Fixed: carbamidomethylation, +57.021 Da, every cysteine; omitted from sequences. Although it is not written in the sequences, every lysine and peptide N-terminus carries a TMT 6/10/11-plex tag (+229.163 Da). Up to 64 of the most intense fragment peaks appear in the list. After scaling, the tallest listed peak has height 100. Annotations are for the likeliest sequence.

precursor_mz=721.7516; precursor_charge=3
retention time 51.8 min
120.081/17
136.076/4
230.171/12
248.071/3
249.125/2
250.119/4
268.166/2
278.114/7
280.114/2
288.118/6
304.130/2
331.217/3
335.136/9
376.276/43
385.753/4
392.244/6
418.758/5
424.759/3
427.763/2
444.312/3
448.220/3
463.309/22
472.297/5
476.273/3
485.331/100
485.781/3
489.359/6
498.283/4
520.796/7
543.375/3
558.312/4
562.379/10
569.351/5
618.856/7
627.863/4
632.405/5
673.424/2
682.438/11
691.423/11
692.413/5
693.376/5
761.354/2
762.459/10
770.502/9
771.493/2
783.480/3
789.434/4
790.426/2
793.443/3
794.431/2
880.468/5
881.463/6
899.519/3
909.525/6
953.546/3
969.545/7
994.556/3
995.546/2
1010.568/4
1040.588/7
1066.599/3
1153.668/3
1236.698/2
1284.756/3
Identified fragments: immonium F (120.081), intact tag (230.171), TAD internal (288.118), a1 (331.217), y1 (376.276), y2 (463.309), b2 (472.297), y3 (562.379), b3 (569.351), b4 (682.438), y4 (691.423), y5 (762.459), b5 (783.480), y13-NH3^2 (789.434), y6 (909.525), b7 (969.545), y7 (1010.568), b8 (1040.588), b9 (1153.668), b10-H2O (1236.698)
Proposed peptide: ELPLTADALTFAEVSK
Confidence: confident, 99%
Molecular formula: C93[13C]8H165N19[15N]2O30
Theoretical neutral mass: 2162.2240 Da
Cleavages seen: 13 of 15
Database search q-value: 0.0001
Order not fixed by the main ion series: E1-L2, A6-D7

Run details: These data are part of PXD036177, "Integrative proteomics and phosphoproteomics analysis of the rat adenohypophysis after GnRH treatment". Biological source: Rattus norvegicus. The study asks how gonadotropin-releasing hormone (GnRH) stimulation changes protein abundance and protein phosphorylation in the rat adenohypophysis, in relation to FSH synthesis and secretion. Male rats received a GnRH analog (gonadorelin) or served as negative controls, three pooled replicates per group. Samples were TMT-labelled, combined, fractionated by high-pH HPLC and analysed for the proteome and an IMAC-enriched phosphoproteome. Recorded for this sample: material: adenohypophysis; multiplexed conditions: negative control and GnRH (gonadorelin) treated. Protein cleavage by trypsin. Instrument = Q Exactive HF; fragmentation = HCD.